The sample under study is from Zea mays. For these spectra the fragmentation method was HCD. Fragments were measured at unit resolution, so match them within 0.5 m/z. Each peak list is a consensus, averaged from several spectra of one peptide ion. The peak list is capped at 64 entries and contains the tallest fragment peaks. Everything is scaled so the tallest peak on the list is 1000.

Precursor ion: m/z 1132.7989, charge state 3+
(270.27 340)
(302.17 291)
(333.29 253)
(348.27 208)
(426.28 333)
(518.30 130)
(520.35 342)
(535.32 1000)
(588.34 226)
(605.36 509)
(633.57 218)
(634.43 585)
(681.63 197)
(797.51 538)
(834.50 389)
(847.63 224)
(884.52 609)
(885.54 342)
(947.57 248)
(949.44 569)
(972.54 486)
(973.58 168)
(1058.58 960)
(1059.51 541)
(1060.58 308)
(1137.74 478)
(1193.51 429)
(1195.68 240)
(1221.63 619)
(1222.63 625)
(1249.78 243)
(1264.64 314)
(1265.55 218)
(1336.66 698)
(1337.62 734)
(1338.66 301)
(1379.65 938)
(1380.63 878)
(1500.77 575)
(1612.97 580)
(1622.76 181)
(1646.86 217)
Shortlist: {"LRYGDGGDDEDADLEEFYDYSSSYVDSEGK": "secure, 99%"}
Modified residues: none | Monoisotopic mass: 3395.3750 Da | Matched intensity: 66% | Cleavages seen: 15 of 29
Labelled peaks: 270.27 [b2], 333.29 [y3], 518.30 [y5-NH3], 535.32 [y5], 588.34 [b5-NH3], 605.36 [b5], 634.43 [y6], 797.51 [y7], 834.50 [b8], 884.52 [y8], 885.54 [y8 isotope], 949.44 [b17^2 or b9], 1058.58 [y10], 1059.51 [y10 isotope], 1193.51 [b11], 1221.63 [y11], 1264.64 [b12], 1265.55 [b12 isotope], 1336.66 [y12], 1337.62 [y12 isotope], 1379.65 [b13], 1380.63 [b13 isotope], 1646.86 [y14]